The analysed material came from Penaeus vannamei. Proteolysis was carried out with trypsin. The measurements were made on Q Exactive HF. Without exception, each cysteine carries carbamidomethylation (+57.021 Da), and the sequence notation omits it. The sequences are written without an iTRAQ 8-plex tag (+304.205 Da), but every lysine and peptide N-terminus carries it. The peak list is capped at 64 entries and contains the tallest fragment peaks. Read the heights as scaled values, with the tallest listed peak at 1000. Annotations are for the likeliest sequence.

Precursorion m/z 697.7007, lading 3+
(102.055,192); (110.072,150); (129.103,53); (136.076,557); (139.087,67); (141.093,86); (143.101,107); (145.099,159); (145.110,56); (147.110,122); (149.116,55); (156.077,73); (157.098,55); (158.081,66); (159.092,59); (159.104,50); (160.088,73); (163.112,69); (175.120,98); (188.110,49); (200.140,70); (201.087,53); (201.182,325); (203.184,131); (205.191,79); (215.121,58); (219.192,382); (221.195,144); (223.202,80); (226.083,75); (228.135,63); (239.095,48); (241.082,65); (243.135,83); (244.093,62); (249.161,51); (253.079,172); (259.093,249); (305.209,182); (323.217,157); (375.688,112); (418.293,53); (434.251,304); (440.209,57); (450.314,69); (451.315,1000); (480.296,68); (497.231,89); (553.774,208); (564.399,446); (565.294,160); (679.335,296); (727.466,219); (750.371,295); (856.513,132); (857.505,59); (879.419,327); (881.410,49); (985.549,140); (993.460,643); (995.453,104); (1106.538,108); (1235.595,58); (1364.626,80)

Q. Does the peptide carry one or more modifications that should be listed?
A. No, none.

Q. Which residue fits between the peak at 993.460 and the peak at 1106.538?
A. Peak-to-peak difference 113.078; matches leucine or isoleucine (L/I), residue mass 113.084.

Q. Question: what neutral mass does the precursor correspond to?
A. 2090.080 Da, i.e. (m/z − 1.00728) × 3.

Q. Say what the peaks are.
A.
102.055: imm(E)
136.076: imm(Y)
200.140: int. NI-CO
201.087: int. AE
226.083: int. EN-H2O
228.135: int. NI
241.082: int. EE-H2O
243.135: int. IE
244.093: int. EN
259.093: int. EE
305.209: intact tag
434.251: b1
451.315: y1
564.399: y2
565.294: b2
679.335: b3
727.466: y3
750.371: b4
856.513: y4
879.419: b5
985.549: y5
993.460: b6
1106.538: b7
1235.595: b8
1364.626: b9

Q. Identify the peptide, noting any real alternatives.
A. EMNAENIEEYLK
Assignment confidence: 0.99
Lower-ranked matches: none close